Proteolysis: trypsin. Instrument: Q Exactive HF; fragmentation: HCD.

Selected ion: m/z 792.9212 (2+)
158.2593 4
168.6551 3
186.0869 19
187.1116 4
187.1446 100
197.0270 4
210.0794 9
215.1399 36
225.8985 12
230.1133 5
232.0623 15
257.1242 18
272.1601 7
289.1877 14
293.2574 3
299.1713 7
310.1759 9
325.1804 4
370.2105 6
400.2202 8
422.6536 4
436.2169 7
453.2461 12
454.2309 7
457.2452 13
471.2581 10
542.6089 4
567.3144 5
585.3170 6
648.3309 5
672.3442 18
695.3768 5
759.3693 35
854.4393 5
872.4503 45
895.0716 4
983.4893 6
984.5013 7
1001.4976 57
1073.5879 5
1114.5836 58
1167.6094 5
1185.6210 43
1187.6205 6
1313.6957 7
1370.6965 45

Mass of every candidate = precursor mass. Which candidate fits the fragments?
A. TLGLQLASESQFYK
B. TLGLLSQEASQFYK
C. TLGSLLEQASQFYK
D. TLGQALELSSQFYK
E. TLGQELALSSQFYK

D, i.e. TLGQALELSSQFYK. Ion types: b and y; matched: 7 for A, 7 for B, 8 for C, 13 for D and 11 for E.

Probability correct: 99%
Assignments:
| m/z | ion |
|---|---|
| 310.1759 | y2 |
| 457.2452 | y3 |
| 672.3442 | y5 |
| 759.3693 | y6 |
| 872.4503 | y7 |
| 1001.4976 | y8 |
| 1114.5836 | y9 |
| 1185.6210 | y10 |
| 1370.6965 | y12 |
| 215.1399 | b2 |
| 272.1601 | b3 |
| 400.2202 | b4 |
| 471.2581 | b5 |
| 854.4393 | y7-H2O |
| 1167.6094 | y10-H2O |
| 648.3309 | y11-H2O²⁺ |
| 453.2461 | b5-H2O |
| 454.2309 | b5-NH3 |
| 567.3144 | b6-NH3 |
| 695.3768 | b7-H2O |
| 187.1446 | a2 |
| 186.0869 | GQ internal |
| 257.1242 | GQA internal |
| 299.1713 | LGQ internal |
| 370.2105 | LGQA internal |